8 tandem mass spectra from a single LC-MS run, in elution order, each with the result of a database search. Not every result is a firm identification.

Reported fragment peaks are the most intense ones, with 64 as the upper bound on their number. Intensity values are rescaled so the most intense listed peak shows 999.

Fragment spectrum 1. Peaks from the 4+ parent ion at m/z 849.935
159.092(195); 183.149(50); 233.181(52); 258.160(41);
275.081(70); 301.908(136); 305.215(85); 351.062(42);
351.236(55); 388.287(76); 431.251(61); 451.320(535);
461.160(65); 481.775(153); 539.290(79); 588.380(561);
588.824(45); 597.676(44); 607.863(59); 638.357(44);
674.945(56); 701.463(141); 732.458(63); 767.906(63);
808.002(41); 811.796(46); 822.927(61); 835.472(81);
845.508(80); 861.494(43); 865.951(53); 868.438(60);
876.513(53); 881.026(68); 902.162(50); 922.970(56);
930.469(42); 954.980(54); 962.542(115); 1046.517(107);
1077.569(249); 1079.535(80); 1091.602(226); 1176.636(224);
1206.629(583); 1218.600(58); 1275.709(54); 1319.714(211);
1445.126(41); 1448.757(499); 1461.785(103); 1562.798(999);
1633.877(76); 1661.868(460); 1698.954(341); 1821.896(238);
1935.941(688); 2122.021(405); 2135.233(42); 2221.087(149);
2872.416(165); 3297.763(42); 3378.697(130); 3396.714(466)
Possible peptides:
1. (+304.21)-SRLEVSDDLENVC(+57.02)NWVVDTC(+57.02)LHK(+304.21) - 0.99
Fragment annotation: b11 1562.798, b14 1935.941, b8 1206.629, y2 588.380, y1 451.320, b10 1448.757, p 3396.714, b12 1661.868, b15 2122.021, y6 1077.569, b13 1821.896, b7 1091.602, y7 1176.636, b9 1319.714, imm W 159.092, y5++ 481.775, b16 2221.087, y3 701.463, y5 962.542, y9 1461.785, cleaved tag 305.215, y6++ 539.290, a12 1633.877, int. C(+57.02)N 275.081, int. C(+57.02)NW 461.160, y4++ 431.251, b12-NH3++ 822.927, y11++ 868.438, y3++ 351.236, y8 1275.709, y7++ 588.824, y8++ 638.357, y4 861.494

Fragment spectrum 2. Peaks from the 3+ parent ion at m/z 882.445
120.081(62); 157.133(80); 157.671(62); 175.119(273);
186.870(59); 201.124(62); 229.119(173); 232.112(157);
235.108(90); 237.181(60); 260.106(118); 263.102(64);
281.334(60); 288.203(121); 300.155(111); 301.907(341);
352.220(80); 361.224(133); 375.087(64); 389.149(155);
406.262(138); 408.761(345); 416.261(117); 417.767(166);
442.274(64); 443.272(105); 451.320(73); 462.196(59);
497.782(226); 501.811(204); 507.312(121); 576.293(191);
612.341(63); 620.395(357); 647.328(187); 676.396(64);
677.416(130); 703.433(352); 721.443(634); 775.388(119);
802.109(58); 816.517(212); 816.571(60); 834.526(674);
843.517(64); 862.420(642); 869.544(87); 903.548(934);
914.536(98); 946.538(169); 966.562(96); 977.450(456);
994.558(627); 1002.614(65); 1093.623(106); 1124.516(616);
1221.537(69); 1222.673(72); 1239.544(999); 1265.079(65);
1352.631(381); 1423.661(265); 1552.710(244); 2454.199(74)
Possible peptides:
1. (+304.21)-TTLTLC(+57.02)VEAIDFDSQAC(+57.02)QLR - 0.99
Fragment annotation: y10 1239.544, b5 834.526, y7 862.420, b4 721.443, b6 994.558, y9 1124.516, y8 977.450, y11 1352.631, b3 620.395, b4-H2O 703.433, y1 175.119, y12 1423.661, y13 1552.710, b5-H2O 816.517, y4 576.293, y5 647.328, int. VE 229.119, int. C(+57.02)V-CO 232.112, int. C(+57.02)VE 389.149, b1 406.262, b2 507.312, y2 288.203, y6 775.388, int. C(+57.02)V 260.106, y3 416.261, int. VEA 300.155, b7 1093.623, a6 966.562, int. DF-CO 235.108, b19-NH3 2454.199, b8 1222.673, y10-H2O 1221.537, int. DF 263.102, imm F 120.081, int. VE-CO 201.124

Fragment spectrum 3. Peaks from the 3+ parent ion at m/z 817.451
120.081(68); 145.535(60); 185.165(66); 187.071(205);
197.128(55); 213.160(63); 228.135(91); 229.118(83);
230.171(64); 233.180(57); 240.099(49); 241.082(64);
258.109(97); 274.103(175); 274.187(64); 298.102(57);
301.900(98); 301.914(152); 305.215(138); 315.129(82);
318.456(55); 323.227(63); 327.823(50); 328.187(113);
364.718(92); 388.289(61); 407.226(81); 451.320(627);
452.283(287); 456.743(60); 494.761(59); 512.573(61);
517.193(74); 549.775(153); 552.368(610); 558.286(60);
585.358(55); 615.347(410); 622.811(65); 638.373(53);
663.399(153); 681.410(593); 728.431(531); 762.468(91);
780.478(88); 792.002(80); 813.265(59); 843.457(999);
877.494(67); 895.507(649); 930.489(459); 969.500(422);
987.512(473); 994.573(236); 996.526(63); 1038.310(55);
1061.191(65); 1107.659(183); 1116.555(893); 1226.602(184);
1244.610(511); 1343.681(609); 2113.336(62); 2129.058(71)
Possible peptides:
1. (+304.21)-FYLDSGEQVLVDVETK(+304.21) - 0.99
Fragment annotation: b4 843.457, b7 1116.555, y5 895.507, y1 451.320, y2 552.368, b9 1343.681, y3 681.410, b3 728.431, b8 1244.610, b6 987.512, b5 930.489, b6-H2O 969.500, b2 615.347, b1 452.283, y6 994.573, int. GE 187.071, b8-H2O 1226.602, y7 1107.659, int. SGE 274.103, y3-H2O 663.399, cleaved tag 305.215, int. LVD 328.187, int. EQ 258.109, y4-H2O 762.468, int. QV 228.135, y4 780.478, int. LD 229.118, int. GEQ 315.129, imm F 120.081, y5-H2O 877.494, int. VL-CO 185.165, int. VL 213.160, int. EQ-H2O 240.099

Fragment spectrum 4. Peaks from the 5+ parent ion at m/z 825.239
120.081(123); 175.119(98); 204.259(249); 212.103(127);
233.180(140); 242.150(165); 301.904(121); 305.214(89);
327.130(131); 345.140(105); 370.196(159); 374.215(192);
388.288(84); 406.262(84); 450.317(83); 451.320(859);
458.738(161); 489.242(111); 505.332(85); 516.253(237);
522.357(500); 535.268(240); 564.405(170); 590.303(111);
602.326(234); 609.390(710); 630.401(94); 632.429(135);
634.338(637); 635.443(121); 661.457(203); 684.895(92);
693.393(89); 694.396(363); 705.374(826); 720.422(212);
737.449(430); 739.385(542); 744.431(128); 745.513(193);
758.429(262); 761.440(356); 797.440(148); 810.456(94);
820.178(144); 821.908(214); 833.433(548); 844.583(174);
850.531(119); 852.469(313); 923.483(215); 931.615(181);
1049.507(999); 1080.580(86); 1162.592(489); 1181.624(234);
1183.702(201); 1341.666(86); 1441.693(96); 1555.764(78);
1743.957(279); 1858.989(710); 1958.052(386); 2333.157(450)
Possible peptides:
1. (+304.21)-DDVAQTDLLQIDPNFGSK(+304.21)EDFDSLLQSAK(+304.21) - 0.90
Fragment annotation: b7 1049.507, y1 451.320, b4 705.374, y3 609.390, b3 634.338, b5 833.433, y2 522.357, b8 1162.592, y4 737.449, b2 535.268, y4-NH3 720.422, int. LQ 242.150, int. DPN 327.130, int. PN 212.103, imm F 120.081, y5 850.531, int. QTD 345.140, cleaved tag 305.214, y2-NH3 505.332

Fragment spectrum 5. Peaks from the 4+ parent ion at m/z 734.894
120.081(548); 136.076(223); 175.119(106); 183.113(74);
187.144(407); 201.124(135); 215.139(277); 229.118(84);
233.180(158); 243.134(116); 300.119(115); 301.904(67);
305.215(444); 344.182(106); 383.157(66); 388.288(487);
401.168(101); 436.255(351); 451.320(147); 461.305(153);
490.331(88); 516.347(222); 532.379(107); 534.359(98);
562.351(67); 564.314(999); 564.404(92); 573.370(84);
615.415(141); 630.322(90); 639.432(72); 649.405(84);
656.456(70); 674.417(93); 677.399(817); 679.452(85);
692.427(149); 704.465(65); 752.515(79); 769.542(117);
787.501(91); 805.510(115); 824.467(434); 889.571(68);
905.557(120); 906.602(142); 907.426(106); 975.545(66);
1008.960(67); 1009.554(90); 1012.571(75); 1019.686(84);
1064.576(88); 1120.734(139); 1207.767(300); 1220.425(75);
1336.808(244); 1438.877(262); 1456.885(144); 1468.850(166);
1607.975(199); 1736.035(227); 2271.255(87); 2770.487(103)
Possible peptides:
1. (+304.21)-IVDDC(+57.02)GGAFTM(+15.99)GVIGGGVFQAIK(+304.21) - 0.60
Fragment annotation: imm F 120.081, cleaved tag 305.215, y1 451.320, y2 564.404, y8++ 562.351

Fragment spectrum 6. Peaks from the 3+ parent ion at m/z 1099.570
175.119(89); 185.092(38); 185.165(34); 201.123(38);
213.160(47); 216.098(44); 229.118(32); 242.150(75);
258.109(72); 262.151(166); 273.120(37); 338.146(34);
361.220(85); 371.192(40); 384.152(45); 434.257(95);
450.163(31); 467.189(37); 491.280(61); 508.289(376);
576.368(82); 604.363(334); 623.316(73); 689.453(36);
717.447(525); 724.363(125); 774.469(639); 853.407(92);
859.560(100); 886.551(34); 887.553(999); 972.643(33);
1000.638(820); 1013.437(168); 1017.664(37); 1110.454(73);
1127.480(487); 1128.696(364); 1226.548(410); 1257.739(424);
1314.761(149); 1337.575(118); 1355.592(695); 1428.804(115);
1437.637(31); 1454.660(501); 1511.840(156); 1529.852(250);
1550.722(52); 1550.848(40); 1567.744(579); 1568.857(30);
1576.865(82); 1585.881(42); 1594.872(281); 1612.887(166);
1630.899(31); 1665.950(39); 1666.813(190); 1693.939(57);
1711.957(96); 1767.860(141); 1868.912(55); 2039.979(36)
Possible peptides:
1. (+304.21)-EGLIGLLQEGNTTVLVEVNC(+57.02)ETDFVSR - 0.99
Fragment annotation: b6 887.553, b7 1000.638, y11 1355.592, b5 774.469, y13 1567.744, b4 717.447, y12 1454.660, y9 1127.480, b9 1257.739, y10 1226.548, y4 508.289, b8 1128.696, b3 604.363, b12 1529.852, y14 1666.813, y8 1013.437, y2 262.151, b13-H2O 1612.887, b12-H2O 1511.840, b10 1314.761, y15 1767.860, y6 724.363, y11-H2O 1337.575, b11 1428.804, a6 859.560, b14-H2O 1711.957, b1 434.257, y7 853.407, y1 175.119, y3 361.220, a3 576.368, int. LQ 242.150, y5 623.316, y9-NH3 1110.454, int. QE 258.109, b2 491.280, y16 1868.912, y13-NH3 1550.722, int. VL 213.160, int. NT 216.098, int. LQE 371.192, int. TV 201.123, int. GNT 273.120, y18 2039.979, a4 689.453, int. VL-CO 185.165, a7 972.643, int. VE 229.118, y12-NH3 1437.637, b13 1630.899

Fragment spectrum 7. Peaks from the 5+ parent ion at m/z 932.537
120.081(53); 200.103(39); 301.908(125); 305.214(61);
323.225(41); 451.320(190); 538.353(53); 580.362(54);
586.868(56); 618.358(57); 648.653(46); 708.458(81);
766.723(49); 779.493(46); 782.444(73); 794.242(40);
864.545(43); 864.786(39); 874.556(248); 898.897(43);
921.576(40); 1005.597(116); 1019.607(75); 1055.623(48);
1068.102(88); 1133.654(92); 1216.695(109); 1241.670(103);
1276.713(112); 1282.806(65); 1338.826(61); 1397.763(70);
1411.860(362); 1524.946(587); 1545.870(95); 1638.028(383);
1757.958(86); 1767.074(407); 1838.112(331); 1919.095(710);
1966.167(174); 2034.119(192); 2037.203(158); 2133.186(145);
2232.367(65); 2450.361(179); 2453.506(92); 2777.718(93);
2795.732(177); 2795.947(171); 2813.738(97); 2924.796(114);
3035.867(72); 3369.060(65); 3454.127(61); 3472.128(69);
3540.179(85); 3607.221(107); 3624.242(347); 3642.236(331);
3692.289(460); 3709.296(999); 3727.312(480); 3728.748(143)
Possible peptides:
1. (+304.21)-IGLVRPGTALELLEAQAATGFIVDPVSNLRLPVEEAYK(+304.21) - 0.90
Fragment annotation: y14 1919.095, b12 1524.946, b14 1767.074, b13 1638.028, b11 1411.860, b15 1838.112, y15 2034.119, y1 451.320, y19 2450.361, b16 1966.167, b17 2037.203, y16 2133.186, b20++ 1133.654, b10 1282.806, cleaved tag 305.214, imm F 120.081, int. AQ 200.103

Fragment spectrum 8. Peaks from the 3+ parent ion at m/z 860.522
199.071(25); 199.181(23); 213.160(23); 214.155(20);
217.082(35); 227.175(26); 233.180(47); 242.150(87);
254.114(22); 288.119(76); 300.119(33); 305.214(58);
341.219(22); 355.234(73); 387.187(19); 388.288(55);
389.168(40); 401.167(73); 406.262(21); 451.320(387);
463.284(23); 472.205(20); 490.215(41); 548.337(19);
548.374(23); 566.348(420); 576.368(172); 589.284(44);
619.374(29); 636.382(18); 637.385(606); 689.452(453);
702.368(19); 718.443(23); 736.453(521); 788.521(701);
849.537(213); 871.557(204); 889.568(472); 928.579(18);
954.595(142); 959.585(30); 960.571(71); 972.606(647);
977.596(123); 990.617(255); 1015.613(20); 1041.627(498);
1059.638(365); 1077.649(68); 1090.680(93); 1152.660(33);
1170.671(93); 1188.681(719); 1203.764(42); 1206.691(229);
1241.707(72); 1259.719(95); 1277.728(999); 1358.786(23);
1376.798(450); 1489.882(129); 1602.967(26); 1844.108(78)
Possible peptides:
1. (+304.21)-TGIIVTTSEAVLLQLVADK(+304.21) - 0.99
Fragment annotation: b10 1277.728, b9-H2O 1188.681, b5 788.521, b7-H2O 972.606, y3 637.385, y4 736.453, b6 889.568, b4 689.452, b11 1376.798, y2 566.348, y1 451.320, b8-H2O 1059.638, b7 990.617, b9 1206.691, y5 849.537, b6-H2O 871.557, b3 576.368, b12 1489.882, y6 977.596, b10-H2O 1259.719, y7 1090.680, int. LQ 242.150, b15 1844.108, int. SEA 288.119, int. LLQ 355.234, y6-NH3 960.571, b8 1077.649, cleaved tag 305.214, y8 1203.764, int. TSEA 389.168, int. SE 217.082, y6-H2O 959.585, y3-H2O 619.374, b13 1602.967, int. II 227.175, int. SE-H2O 199.071, y4-H2O 718.443, int. IV 213.160, a3 548.374, b2 463.284, int. II-CO 199.181, b11-H2O 1358.786, int. QLV 341.219, b1 406.262, int. LQ-CO 214.155, y2-H2O 548.337, int. SEAV 387.187

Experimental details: Sample conditions: organism: Homo sapiens; strain: H1299; material: cells. The proteins had been digested by trypsin. The experiment used Q Exactive HF-X as its mass spectrometer.